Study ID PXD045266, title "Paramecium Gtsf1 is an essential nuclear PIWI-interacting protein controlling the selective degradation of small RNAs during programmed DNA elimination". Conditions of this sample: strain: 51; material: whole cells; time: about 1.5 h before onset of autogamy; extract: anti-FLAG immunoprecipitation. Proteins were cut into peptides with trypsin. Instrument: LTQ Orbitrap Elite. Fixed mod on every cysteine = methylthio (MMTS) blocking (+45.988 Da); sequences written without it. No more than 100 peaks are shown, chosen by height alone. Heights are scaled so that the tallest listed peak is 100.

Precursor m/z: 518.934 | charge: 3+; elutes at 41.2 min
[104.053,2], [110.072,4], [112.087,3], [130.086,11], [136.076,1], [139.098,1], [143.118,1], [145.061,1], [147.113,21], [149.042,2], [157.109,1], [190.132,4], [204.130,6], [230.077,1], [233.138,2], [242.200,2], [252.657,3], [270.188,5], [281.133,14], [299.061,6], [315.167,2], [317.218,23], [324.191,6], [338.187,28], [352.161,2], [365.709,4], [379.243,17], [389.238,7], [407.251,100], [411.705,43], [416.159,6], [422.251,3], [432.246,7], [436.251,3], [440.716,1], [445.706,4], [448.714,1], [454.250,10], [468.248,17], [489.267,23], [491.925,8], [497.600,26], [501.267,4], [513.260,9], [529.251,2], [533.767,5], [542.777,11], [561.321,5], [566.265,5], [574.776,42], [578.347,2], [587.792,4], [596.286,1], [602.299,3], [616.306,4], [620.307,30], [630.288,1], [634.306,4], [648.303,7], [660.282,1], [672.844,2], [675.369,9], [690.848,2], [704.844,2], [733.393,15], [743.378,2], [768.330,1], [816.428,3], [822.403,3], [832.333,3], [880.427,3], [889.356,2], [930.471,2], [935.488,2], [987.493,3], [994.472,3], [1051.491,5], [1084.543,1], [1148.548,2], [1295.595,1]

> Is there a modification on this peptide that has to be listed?
Reportable modification: yes; oxidation on M7 and deamidation on N11.

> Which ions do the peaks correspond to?
imm M 104.053, imm H 110.072, imm R-NH3 112.087, y1-NH3 130.086, y1 147.113, b3 2+ 204.130, GN[Deamidated]G internal 230.077, a2 242.200, b4 2+ 252.657, y3 317.218, b6 2+ 338.187, b3-H2O 389.238, b3 407.251, b7 2+ 411.705, PGNM[Oxidation] internal 416.159, y4 432.246, y8 2+ 440.716, b8 2+ 468.248, y5 489.267, p-CH4SO 3+ 497.600, p-NH3 3+ 513.260, b9 2+ 533.767, y11-CH4SO 2+ 542.777, b5 561.321, y11-NH3 2+ 566.265, y11 2+ 574.776, y6 620.307, b12 2+ 648.303, PGNM[Oxidation]LM internal 660.282, b6 675.369, b13 2+ 704.844, y7 733.393, y8-CH4SO 816.428, b7 822.403, y8 880.427, y9-CH4SO 930.471, b8 935.488, y10-CH4SO 987.493, y9 994.472, y10 1051.491, y11-CH4SO 1084.543, y11 1148.548, b12 1295.595

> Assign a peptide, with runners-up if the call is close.
RIHPGNM[Oxidation]LMGN[Deamidated]GLK
Match confidence: almost certain, 99%

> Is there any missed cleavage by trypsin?
missed=1; after R1.

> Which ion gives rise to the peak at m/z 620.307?
The ion observed at m/z 620.307 is y6. It represents the last 6 residues (MGNGLK), charge 1+.